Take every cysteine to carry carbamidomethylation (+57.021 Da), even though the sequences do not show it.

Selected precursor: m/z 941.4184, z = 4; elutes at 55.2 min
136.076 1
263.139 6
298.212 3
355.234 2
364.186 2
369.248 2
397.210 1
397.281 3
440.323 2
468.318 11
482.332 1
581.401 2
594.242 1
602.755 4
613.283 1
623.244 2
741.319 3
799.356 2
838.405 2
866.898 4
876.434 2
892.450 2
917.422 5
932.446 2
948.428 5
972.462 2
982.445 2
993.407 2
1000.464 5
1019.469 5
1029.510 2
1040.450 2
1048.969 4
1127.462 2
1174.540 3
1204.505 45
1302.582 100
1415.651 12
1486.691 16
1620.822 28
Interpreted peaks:
  741.319 y6
  993.407 y8
  1204.505 y10
  602.755 y10^2+
  866.898 y16^2+
  948.428 y17^2+
  623.244 b5
  594.242 y10-17^2+
  397.210 PGIE internal
  613.283 PGIESE internal
  136.076 immonium Y
Leading candidate: ADYWSPGIESEGEFVEAYGALSSIPNHDGTECFK, 60%
Neutral mass: 3761.644 Da

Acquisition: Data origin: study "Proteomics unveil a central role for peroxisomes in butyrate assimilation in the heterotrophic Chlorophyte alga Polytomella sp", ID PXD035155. Derived from Polytomella sp. SAG 198.80. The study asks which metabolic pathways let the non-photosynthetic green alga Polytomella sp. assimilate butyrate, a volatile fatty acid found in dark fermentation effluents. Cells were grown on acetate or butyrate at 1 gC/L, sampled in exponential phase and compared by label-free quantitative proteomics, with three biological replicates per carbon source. The sample: strain: SAG 198.80; material: cells; medium: HBP medium with butyrate (1 gC/L); time: exponential growth phase. Peptides were produced with trypsin as the protease. The experiment used Q Exactive HF as its mass spectrometer.